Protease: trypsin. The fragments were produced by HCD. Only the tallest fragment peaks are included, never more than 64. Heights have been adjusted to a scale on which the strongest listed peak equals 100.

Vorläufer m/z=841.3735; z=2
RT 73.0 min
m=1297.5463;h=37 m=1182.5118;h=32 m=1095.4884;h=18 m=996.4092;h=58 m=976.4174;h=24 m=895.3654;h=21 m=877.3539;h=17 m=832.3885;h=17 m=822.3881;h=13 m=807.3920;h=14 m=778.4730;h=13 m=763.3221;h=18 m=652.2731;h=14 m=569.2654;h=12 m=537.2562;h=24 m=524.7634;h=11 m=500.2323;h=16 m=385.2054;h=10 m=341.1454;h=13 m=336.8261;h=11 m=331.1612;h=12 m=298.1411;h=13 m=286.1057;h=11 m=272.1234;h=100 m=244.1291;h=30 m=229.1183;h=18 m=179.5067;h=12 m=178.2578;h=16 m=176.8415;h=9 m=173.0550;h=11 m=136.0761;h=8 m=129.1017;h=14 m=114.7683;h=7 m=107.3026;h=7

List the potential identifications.
DGVLDSVTDQDSKDST (0.99)

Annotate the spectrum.
537.2562 y5, 652.2731 y6 +D, 895.3654 y8 +DQ, 996.4092 y9 +T, 1095.4884 y10 +V, 1182.5118 y11 +S, 1297.5463 y12 +D, 173.0550 b2 +DG, 272.1234 b3 +V, 385.2054 b4 +L, 500.2323 b5 +D, 763.3221 y7-NH3, 877.3539 y8-H2O, 569.2654 b6-H2O, 244.1291 a3, 229.1183 int(LD), 331.1612 int(DSK)

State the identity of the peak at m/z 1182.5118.
m/z: 1182.5118 | Ion: y11 | Description: the last 11 residues (SVTDQDSKDST), charge 1+